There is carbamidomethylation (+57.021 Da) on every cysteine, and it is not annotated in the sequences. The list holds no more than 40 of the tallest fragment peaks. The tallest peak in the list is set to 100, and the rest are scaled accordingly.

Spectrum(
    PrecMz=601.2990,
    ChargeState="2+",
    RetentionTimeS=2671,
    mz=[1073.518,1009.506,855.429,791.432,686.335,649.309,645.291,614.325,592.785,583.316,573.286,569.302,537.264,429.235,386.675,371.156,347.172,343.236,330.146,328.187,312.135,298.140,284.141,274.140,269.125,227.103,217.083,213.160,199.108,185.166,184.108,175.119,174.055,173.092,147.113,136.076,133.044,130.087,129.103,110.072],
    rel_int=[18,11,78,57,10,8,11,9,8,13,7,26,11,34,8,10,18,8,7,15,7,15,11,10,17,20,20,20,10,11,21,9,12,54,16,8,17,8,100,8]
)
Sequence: KW(diox)PLYM(ox)STK, probability 90%
Chemical formula: C55H84N12O16S | Explained intensity: 46% | Bonds covered: 3 of 8 | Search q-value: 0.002 | Taxon: Homo sapiens | Observed mass: 1200.583 Da | Order taken from the database: K1-W2, P3-L4, Y5-T8
What each peak is: {"129.103": "y1-H2O+", "130.087": "y1-NH3+", "136.076": "Y immonium", "147.113": "y1+", "330.146": "b2-NH3+", "347.172": "b2+", "569.302": "parent-CH4SO++", "592.785": "parent-NH3++", "645.291": "y5+", "791.432": "y7-CH4SO+", "855.429": "y7+", "1009.506": "y8-CH4SO+"}

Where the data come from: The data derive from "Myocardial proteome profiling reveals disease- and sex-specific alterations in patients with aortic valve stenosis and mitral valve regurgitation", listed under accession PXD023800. Biological source: Homo sapiens. Recorded for this sample: run type: pooled QC; method: Q Exactive HF-X, label-free data-dependent acquisition, unfractionated. Digestion was done with trypsin. Fragmentation was done with HCD.